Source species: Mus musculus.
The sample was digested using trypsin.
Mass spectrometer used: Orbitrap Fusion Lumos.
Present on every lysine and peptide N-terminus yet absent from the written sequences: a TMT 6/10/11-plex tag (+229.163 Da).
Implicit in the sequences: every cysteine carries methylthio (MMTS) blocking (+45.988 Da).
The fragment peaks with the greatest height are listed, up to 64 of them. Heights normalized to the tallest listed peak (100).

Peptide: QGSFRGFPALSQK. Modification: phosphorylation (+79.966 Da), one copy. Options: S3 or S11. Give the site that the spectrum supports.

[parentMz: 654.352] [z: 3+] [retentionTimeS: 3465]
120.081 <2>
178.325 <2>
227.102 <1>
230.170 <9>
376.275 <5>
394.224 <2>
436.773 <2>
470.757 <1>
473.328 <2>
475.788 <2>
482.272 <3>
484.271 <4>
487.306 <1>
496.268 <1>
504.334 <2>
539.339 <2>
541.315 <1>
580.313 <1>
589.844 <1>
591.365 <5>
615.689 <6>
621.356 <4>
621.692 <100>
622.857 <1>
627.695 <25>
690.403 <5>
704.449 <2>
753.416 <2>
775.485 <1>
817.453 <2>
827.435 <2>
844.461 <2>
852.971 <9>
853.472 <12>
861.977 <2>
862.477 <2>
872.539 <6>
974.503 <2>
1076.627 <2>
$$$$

Ion evidence (y3 at 591.365, y10++ at 690.403 and y6 at 872.539) fits S3, not S11. Answer: S3 (QGS[Phospho]FRGFPALSQK).

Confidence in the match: 99%
Marked peaks: 376.275 y1 | 504.334 y2 | 591.365 y3 | 704.449 y4 | 775.485 y5 | 872.539 y6 | 436.773 y6++ | 1076.627 y8 | 690.403 y10++ | 487.306 y2-NH3 | 753.416 y12-H3PO4++ | 484.271 b3-H3PO4 | 394.224 b5-H3PO4++ | 844.461 b6-H3PO4 | 496.268 b7-H3PO4++ | 580.313 b9-H3PO4++ | 621.692 precursor-H3PO4+++ | 120.081 F immonium | 230.170 cleaved tag